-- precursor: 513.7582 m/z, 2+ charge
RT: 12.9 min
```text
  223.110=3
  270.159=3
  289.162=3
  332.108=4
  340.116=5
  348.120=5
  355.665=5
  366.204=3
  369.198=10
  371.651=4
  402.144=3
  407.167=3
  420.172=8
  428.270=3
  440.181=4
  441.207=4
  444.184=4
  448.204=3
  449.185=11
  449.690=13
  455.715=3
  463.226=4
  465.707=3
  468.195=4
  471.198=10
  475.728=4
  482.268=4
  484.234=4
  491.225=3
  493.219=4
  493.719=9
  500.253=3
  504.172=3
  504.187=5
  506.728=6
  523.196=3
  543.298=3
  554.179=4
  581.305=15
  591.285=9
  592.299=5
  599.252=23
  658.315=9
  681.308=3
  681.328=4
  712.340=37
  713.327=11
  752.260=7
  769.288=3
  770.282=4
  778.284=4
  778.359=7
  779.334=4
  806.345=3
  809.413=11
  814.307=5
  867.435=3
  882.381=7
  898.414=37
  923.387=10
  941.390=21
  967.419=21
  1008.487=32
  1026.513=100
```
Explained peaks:
m/z 369.20: y3
m/z 484.23: y4
m/z 599.25: y5
m/z 712.34: y6
m/z 898.41: y7
m/z 428.27: b3
m/z 543.30: b4
m/z 658.32: b5
m/z 441.21: y7-NH3^2
m/z 778.36: b6-NH3
m/z 1026.51: prec
Best candidate: KWLDDHGR (secure, 99%)
Elemental formula: C45H67N15O13; Mass error: -2.4 ppm; Share of listed intensity explained: 41%; Protein's organism: Caulobacter vibrioides; Neutral mass: 1025.502 Da

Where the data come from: The sample comes from Caulobacter vibrioides NA1000. Enzyme used for proteolysis: trypsin. Spectrometer: timsTOF Pro.